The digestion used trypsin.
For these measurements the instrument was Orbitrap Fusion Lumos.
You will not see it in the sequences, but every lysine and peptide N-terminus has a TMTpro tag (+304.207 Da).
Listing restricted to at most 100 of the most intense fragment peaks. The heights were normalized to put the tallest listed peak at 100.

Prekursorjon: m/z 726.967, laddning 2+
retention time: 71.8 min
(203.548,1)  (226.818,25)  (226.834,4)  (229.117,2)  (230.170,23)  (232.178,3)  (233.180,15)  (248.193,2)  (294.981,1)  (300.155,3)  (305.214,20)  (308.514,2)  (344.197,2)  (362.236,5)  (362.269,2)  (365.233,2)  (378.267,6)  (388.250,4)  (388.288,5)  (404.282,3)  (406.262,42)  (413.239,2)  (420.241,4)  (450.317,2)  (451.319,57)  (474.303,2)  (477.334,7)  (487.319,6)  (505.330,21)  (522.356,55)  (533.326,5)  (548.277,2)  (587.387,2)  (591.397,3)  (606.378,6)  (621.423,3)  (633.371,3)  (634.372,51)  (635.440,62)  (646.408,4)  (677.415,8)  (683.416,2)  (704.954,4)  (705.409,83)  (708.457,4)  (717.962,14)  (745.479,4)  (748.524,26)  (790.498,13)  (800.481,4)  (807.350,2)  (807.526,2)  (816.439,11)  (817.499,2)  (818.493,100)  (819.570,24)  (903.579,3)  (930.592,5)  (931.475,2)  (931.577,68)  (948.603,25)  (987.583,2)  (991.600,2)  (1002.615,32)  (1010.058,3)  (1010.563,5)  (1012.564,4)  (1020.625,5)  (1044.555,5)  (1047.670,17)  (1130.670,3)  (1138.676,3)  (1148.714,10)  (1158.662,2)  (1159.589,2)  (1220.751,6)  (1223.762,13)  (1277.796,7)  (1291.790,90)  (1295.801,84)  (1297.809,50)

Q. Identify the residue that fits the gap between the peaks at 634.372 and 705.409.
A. Gap: 71.037 | Match: alanine (A) | Residue mass: 71.037

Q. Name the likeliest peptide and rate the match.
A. TVEAILAK
How sure: 0.99

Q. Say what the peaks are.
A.
ion	m/z
int. VE	229.117
int. VEA	300.155
intact tag	305.214
a1	378.267
b1	406.262
int. VEAI	413.239
y1	451.319
a2	477.334
b2-H2O	487.319
b2	505.330
y2	522.356
a3	606.378
b3	634.372
y3	635.440
a4	677.415
b4	705.409
parent-H2O++	717.962
y4	748.524
a5	790.498
b5-H2O	800.481
b5	818.493
a6	903.579
y6-H2O	930.592
b6	931.577
y6	948.603
b7	1002.615
y7	1047.670
Probably mixed in: DIIVSGLK, charge 2, m/z 726.97; its peaks: b2 533.326, y3 621.423, b3 646.408, y4 708.457, b4 745.479, y5 807.526